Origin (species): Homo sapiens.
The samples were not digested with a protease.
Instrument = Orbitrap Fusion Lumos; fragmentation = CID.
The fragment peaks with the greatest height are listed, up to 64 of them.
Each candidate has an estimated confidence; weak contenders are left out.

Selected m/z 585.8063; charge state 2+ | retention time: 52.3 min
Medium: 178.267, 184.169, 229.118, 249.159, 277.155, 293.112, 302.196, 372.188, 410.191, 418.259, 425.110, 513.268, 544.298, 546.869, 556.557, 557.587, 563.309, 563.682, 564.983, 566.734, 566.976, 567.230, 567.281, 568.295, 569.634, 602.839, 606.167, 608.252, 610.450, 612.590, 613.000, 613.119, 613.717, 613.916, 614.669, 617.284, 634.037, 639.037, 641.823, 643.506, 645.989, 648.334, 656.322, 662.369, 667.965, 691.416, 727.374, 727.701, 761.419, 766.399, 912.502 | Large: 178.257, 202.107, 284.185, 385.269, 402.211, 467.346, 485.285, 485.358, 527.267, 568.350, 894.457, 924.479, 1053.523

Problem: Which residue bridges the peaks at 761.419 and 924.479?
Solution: A difference of 163.060 is observed; it matches tyrosine (Y), residue mass 163.063.

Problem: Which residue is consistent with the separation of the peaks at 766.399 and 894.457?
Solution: gap=128.058; residue=glutamine (Q); residue mass=128.059

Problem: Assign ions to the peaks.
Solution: y3 +YEV at 410.191; y6 +DKI at 766.399; y7 +Q at 894.457; b2 +YL at 277.155; b5 +QDK at 648.334; b6 +I at 761.419; b7 +Y at 924.479; b8 +E at 1053.523; b8^2 at 527.267; y2-18 at 229.118; a2 at 249.159; int QDK at 372.188

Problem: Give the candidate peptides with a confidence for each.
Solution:
#1 YLQDKIYEV - 99%

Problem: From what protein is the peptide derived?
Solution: Chromodomain Y-like protein 2 (CDYL2, Q8N8U2), residues 498 to 506.

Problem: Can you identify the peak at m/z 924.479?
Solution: m/z 924.479 is labelled b7, which refers to the first 7 residues (YLQDKIY), charge 1+.

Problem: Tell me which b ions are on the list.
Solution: b2, b5, b6, b7 and b8.